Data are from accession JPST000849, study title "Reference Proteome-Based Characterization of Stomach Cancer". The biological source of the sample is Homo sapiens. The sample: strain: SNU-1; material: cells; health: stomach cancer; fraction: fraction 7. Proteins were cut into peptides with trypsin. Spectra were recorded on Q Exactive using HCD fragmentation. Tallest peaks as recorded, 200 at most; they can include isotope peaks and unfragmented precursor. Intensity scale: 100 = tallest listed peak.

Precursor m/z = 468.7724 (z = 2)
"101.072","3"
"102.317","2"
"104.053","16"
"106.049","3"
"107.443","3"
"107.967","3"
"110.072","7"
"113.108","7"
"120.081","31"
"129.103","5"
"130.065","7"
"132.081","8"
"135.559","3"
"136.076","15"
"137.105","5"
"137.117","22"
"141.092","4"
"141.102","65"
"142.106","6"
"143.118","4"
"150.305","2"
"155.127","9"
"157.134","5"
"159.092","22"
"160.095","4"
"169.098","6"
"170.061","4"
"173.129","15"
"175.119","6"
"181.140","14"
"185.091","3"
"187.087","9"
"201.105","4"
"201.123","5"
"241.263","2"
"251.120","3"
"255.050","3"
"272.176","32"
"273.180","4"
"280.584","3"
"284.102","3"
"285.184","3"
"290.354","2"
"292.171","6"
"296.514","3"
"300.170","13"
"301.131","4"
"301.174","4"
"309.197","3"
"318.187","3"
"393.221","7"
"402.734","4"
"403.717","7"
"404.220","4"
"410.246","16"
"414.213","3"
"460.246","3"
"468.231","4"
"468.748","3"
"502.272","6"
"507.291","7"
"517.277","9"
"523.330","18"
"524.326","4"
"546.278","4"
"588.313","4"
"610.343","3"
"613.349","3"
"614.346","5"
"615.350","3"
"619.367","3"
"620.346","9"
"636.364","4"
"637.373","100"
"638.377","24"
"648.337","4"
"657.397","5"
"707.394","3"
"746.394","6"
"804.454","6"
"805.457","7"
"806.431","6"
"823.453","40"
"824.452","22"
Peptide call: IWNLTQR[+6.0201]
Assignment confidence: 99%
PTMs: a heavy SILAC label on R7
Share of listed intensity explained: 47%
Backbone bonds with an ion: 6 of 6
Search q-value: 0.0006
Protein: DDB1- and CUL4-associated factor 13 (DCAF13, Q9NV06)
Protein positions: 93-99
Precursor neutral mass: 935.530 Da
Stretches of unproven order: none
Peak identities:
181.140,y(1)
309.197,y(2)
410.246,y(3)
523.330,y(4)
637.373,y(5)
823.453,y(6)
300.170,b(2)
414.213,b(3)
292.171,y(2)-NH3
393.221,y(3)-NH3
619.367,y(5)-H2O
620.346,y(5)-NH3
806.431,y(6)-NH3
403.717,y(6)-NH3++
272.176,a(2)
301.131,int(WN)
101.072,imm(Q)
159.092,imm(W)
160.095,imm(W) M+1
273.180,a(2) M+1
301.174,b(2) M+1
404.220,y(6)-NH3++ M+1
638.377,y(5) M+1
824.452,y(6) M+1